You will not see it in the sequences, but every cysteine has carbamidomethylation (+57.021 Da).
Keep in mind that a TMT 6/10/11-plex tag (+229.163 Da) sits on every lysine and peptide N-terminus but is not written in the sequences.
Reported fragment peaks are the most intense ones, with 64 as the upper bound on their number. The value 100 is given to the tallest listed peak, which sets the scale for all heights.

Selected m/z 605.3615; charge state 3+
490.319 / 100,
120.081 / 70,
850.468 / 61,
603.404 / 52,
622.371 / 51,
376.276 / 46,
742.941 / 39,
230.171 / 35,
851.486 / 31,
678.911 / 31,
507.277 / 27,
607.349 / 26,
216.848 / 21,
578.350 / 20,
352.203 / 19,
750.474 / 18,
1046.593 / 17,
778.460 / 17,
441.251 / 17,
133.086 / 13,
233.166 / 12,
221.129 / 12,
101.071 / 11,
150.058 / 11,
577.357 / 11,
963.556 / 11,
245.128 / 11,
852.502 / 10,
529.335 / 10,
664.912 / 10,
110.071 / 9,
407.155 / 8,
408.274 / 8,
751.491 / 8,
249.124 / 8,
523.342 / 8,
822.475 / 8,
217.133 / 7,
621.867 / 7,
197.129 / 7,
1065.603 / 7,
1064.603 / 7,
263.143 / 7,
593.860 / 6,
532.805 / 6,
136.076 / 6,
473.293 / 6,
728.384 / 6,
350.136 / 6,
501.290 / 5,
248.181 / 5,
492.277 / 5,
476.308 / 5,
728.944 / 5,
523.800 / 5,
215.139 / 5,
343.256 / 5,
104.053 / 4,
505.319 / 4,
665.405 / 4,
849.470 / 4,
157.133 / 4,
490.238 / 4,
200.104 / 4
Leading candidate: YNVPFLTFINK 0.99
Calculated monoisotopic mass: 1813.0544 Da | Precursor mass error: +4.6 ppm | Matched intensity: 53% | Observed mass: 1813.063 Da | Residues the ladder does not order: Y1-N2, V3-F5
Fragment assignments:
immonium F	120.081
immonium Y	136.076
VP internal	197.129
LT internal	215.139
PF-CO internal	217.133
TF-CO internal	221.129
cleaved tag	230.171
PF internal	245.128
TF internal	249.124
y1	376.276
y2-NH3	473.293
y2	490.319
b2	507.277
a3	578.350
y3	603.404
y4	750.474
a5	822.475
b5	850.468
b6	963.556
b7-H2O	1046.593
b7	1064.603
b7 M+1	1065.603

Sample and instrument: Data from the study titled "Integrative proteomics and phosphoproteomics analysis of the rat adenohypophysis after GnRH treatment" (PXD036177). organism=Rattus norvegicus. Conditions of this sample: material: adenohypophysis; multiplexed conditions: negative control and GnRH (gonadorelin) treated. For digestion, trypsin was used. Instrument and fragmentation method: Q Exactive HF, HCD.